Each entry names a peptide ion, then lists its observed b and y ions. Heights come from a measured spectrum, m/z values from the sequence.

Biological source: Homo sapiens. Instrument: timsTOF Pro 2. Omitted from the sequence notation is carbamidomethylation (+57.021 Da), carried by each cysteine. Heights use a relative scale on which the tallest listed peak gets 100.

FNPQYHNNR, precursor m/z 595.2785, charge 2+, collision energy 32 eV
403.205 56 y3
540.264 84 y4
650.293 67 b5
703.327 66 y5
831.386 72 y6
928.438 100 y7

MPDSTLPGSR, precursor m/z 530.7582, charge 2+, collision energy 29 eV
344.127 100 b3
416.225 36 y4
529.309 20 y5
645.291 35 b6
717.389 20 y7
832.416 51 y8
929.469 18 y9

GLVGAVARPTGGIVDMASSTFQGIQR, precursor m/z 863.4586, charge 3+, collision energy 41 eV
473.283 50 y4
497.308 34 b6
568.345 48 b7
575.341 47 b13++
601.342 38 y5
724.446 77 b8
748.410 59 y6
783.427 62 b17++
826.943 51 b18++
849.458 48 y7
932.965 63 y18++
936.490 30 y8
1011.015 100 y19++
1023.522 31 y9
1036.590 24 b12
1094.559 45 y10
1096.068 62 y21++
1149.674 54 b13
1207.628 38 b25++
1363.769 23 b15
1494.810 60 b16

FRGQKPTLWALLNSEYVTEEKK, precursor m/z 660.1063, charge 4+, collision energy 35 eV
448.740 81 y7++
557.811 100 b9++
593.330 51 b10++
634.341 65 y5
649.872 63 b11++
733.409 37 y6
763.436 84 b13++
871.473 57 b15++
896.472 9 y7
928.536 23 b8
1025.515 5 y8
1185.653 46 b10
1226.590 34 y10

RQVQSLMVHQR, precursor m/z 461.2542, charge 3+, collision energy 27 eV
270.156 69 y4++
300.167 63 b5++
303.178 52 y2
392.218 38 y6++
422.229 95 b7++
440.236 46 y3
499.764 51 y8++
512.294 48 b4
539.305 48 y4
599.326 49 b5
670.345 100 y5
712.410 38 b6
783.429 30 y6
843.451 99 b7
870.461 45 y7
942.519 69 b8
1097.588 42 y9